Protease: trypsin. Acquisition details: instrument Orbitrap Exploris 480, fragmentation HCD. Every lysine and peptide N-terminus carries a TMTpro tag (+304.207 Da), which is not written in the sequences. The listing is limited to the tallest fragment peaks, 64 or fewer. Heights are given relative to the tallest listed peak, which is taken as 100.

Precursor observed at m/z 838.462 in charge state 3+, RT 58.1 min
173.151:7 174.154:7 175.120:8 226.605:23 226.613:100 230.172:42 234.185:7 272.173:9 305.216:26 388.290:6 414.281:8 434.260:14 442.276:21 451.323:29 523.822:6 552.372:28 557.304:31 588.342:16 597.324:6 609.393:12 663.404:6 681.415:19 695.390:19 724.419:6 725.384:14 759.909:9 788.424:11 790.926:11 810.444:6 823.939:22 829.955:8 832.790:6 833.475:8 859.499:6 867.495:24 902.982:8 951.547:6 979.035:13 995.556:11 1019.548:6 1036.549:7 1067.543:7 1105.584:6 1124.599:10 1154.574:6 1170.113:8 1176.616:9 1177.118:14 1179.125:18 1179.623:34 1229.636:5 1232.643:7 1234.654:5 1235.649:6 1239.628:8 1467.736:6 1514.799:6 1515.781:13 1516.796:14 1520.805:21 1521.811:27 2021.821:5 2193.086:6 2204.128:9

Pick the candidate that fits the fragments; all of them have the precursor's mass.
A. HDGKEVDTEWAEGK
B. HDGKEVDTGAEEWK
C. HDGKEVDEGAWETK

Pick C, HDGKEVDEGAWETK. How many b and y ions does each candidate match? 12 for A, 11 for B and 18 for C.

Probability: 99%
Peak assignments: y1 at 451.323, y2 at 552.372, y3 at 681.415, y4 at 867.495, y6 at 995.556, y7 at 1124.599, y8 at 1239.628, y10 at 1467.736, y12^2+ at 979.035, y13^2+ at 1036.549, b1 at 442.276, b2 at 557.304, b4^2+ at 523.822, b5^2+ at 588.342, b7^2+ at 695.390, b8^2+ at 759.909, b9^2+ at 788.424, b10^2+ at 823.939, y3-H2O at 663.404, a1 at 414.281, precursor-NH3^3+ at 832.790, cleaved tag at 305.216